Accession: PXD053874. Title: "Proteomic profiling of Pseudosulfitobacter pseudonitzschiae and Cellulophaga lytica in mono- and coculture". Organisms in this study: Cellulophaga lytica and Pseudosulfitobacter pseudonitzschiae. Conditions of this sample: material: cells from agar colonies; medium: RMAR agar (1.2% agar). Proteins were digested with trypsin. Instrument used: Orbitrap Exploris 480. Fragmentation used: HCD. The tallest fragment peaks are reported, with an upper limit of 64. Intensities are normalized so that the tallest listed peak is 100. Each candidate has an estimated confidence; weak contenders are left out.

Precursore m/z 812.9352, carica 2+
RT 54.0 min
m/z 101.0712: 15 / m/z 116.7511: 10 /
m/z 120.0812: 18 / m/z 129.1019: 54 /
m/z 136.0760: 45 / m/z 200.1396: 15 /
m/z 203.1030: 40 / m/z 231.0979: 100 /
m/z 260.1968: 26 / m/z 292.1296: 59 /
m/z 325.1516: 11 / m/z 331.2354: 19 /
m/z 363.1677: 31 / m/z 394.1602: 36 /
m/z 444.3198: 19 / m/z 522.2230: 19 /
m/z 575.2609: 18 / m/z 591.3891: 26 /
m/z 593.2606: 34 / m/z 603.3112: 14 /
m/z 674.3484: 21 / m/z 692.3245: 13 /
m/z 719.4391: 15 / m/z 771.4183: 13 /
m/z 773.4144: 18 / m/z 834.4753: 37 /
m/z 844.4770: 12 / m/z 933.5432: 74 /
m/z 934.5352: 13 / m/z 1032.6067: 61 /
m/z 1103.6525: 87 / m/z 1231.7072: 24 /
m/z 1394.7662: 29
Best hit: TEYQAVVDQFLAKL
Certainty: very strong
Not ruled out: none
Molecular formula: C75H117N17O23 | Theoretical neutral mass: 1623.8508 Da | Bonds covered: 11 of 13 | Protein's organism: Cellulophaga lytica | Measured neutral mass: 1623.856 Da | Order taken from the database: T1-E2, K13-L14
Peak labels: 260.1968: y(2), 331.2354: y(3), 444.3198: y(4), 591.3891: y(5), 719.4391: y(6), 834.4753: y(7), 933.5432: y(8), 1032.6067: y(9), 1103.6525: y(10), 1231.7072: y(11), 1394.7662: y(12), 231.0979: b(2), 394.1602: b(3), 522.2230: b(4), 593.2606: b(5), 692.3245: b(6), 203.1030: a(2), 200.1396: internal AK, 292.1296: internal YQ, 363.1677: internal YQA, 101.0712: imm. Q, 120.0812: imm. F, 136.0760: imm. Y